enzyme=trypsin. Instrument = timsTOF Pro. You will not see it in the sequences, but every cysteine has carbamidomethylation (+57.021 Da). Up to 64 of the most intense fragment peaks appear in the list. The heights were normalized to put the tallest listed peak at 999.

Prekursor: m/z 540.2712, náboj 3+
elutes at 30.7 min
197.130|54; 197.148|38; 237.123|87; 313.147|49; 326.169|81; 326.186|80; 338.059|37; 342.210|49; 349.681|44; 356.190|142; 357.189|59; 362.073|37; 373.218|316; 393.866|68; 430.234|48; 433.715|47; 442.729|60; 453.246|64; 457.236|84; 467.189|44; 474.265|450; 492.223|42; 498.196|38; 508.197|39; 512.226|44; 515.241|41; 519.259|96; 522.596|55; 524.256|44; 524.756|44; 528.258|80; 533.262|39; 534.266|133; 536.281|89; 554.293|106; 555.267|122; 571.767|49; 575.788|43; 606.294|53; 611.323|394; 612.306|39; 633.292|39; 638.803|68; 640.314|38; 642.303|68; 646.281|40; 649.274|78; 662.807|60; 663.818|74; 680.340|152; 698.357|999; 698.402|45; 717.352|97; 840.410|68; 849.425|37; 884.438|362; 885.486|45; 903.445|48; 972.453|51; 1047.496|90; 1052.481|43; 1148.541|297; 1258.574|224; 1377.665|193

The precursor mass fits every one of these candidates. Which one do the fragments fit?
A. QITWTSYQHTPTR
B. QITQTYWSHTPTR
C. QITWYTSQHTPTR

Answer B: QITQTYWSHTPTR.

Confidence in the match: very strong
Assignments:
326.17 b_3-NH3
349.68 y_6²⁺
356.19 y_3-NH3
373.22 y_3
433.72 y_7-H2O²⁺
453.25 b_4-H2O
457.24 y_4-NH3
474.27 y_4
512.23 internal-WSHT
515.24 y_8-H2O²⁺
524.26 y_8²⁺
524.76 y_8²⁺ iso1
534.27 precursor-H2O³⁺
554.29 b_5-H2O
555.27 b_5-NH3
611.32 y_5
638.80 y_10²⁺
663.82 b_11-NH3²⁺
680.34 y_6-H2O
698.36 y_6
717.35 b_6-H2O
884.44 y_7
903.45 b_7-H2O
1047.50 y_8
1148.54 y_9
1258.57 y_10-H2O
1377.67 y_11